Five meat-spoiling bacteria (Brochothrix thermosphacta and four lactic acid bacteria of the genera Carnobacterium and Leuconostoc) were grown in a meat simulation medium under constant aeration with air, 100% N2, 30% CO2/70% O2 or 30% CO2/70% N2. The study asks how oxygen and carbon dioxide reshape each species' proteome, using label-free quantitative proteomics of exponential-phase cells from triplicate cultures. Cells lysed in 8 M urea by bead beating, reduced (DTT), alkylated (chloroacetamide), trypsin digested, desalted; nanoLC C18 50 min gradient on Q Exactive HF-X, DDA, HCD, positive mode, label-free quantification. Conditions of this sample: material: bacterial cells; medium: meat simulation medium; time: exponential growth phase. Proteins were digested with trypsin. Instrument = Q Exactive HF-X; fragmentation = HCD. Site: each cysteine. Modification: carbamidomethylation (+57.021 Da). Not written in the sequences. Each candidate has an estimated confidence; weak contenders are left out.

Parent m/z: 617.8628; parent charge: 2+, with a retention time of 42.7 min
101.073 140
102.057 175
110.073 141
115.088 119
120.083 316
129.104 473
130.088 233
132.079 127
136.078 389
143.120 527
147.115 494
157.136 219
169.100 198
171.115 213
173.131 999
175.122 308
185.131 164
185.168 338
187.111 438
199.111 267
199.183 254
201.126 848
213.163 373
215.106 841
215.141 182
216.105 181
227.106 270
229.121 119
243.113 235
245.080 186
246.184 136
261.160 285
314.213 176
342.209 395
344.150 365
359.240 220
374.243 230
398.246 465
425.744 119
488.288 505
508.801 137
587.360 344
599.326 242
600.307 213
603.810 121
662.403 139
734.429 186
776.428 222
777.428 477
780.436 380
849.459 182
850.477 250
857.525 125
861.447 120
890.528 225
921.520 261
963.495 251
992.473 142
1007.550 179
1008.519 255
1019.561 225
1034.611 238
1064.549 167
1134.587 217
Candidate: TVLATM(+15.99)SGVLVK
Confidence in the match: 90%
PTMs: oxidation on M6
Mass error: +8.7 ppm
Intensity explained: 25%
Bonds covered: 5 of 11
Protein match: Glycerol kinase (glpK, A0A1D2L4W1)
Species: Brochothrix thermosphacta
Observed mass: 1233.711 Da
Order taken from the database: T1-V2, T5-L10
Interpreted peaks:
147.115	y1
246.184	y2
850.477	y8
425.744	y8++
921.520	y9
1034.611	y10
201.126	b2
314.213	b3
129.104	y1-H2O
130.088	y1-NH3
857.525	y9-CH4SO
508.801	y10-H2O++
173.131	a2